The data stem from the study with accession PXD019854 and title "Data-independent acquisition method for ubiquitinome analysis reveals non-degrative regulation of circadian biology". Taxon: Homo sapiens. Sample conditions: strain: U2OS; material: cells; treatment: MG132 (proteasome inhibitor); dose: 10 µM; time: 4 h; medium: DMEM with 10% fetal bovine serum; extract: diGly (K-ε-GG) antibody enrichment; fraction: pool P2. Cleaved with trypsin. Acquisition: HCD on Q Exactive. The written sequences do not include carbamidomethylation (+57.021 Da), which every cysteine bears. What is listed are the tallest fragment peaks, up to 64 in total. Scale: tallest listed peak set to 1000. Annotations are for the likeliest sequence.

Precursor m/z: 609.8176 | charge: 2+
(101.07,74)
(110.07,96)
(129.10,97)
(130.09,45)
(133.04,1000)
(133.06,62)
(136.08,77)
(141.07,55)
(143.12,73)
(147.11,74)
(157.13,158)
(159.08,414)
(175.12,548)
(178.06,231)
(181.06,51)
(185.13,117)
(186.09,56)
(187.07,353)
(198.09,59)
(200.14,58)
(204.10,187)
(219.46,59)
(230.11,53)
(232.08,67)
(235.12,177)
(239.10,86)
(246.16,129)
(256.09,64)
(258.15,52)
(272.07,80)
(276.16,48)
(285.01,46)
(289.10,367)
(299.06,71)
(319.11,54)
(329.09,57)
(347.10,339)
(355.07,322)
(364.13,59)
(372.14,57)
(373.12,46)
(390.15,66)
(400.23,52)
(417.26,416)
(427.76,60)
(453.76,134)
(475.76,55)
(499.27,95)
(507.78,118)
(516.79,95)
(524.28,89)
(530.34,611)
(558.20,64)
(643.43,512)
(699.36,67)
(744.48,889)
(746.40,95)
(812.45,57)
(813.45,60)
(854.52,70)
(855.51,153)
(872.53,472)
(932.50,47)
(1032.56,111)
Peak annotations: 101.07 is immonium Q; 133.04 is immonium C(cam); 159.08 is a2; 175.12 is y1; 187.07 is b2; 230.11 is QT internal; 232.08 is AC internal; 289.10 is CQ internal; 319.11 is a3; 329.09 is b3-H2O; 347.10 is b3; 372.14 is CQT-H2O internal; 390.15 is CQT internal; 400.23 is y2-NH3; 417.26 is y2; 427.76 is y6-H2O²⁺; 507.78 is y7-H2O²⁺; 516.79 is y7²⁺; 530.34 is y3; 558.20 is b5-H2O; 643.43 is y4; 744.48 is y5; 854.52 is y6-H2O; 855.51 is y6-NH3; 872.53 is y6; 1032.56 is y7
Best match: DACQTLLK(+114.04)R (0.99)
Precursor mass error: +1.6 ppm; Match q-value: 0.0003; Source protein: Aldehyde oxidase (AOX1, Q06278); Species: Homo sapiens; Measured neutral mass: 1217.621 Da; Order not shown by the fragments: D1-A2